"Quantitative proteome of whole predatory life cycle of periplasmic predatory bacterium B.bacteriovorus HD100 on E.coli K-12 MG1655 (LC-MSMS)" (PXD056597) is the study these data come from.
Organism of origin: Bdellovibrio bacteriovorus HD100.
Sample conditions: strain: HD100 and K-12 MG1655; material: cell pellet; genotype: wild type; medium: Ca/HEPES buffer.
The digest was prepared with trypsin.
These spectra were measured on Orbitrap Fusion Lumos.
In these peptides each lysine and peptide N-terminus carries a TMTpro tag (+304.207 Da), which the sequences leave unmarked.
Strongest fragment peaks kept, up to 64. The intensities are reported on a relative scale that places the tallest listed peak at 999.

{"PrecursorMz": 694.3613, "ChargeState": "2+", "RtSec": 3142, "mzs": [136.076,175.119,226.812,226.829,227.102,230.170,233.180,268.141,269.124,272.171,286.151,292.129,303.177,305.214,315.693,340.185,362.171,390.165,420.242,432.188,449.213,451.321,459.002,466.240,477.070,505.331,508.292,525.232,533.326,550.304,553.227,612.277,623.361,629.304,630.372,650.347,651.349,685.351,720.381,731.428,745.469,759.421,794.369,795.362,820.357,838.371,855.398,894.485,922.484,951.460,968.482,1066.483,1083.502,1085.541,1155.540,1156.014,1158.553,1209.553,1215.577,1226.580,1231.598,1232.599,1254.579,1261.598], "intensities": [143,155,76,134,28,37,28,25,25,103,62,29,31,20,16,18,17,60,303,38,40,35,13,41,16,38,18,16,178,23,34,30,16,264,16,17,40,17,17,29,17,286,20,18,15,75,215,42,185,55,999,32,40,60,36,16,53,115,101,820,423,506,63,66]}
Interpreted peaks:
175.119  y1 +R
303.177  y2 +Q
466.240  y3 +Y
629.304  y4 +Y
855.398  y6 +PE
968.482  y7 +L
420.242  b1 +D
533.326  b2 +L
630.372  b3 +P
759.421  b4 +E
922.484  b5 +Y
1085.541  b6 +Y
286.151  y2-NH3
449.213  y3-NH3
612.277  y4-NH3
838.371  y6-NH3
951.460  y7-NH3
505.331  a2
731.428  a4
894.485  a5
685.351  p-H2O++
227.102  PE internal
292.129  YQ internal
340.185  LPE internal
390.165  PEY internal
553.227  PEYY internal
136.076  imm Y
305.214  whole tag
Proposed peptide: DLPEYYQR
Assignment confidence: near certain, 99%
Other contenders: none in contention
Mods: only the fixed ones
Chemical formula: C57[13C]7H95N13[15N]2O19
Monoisotopic mass: 1386.7104 Da
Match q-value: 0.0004
Protein: Ubiquinone/menaquinone biosynthesis protein (Bd2350, Q6MKN8)
Position in protein: 130-137
Measured neutral mass: 1386.708 Da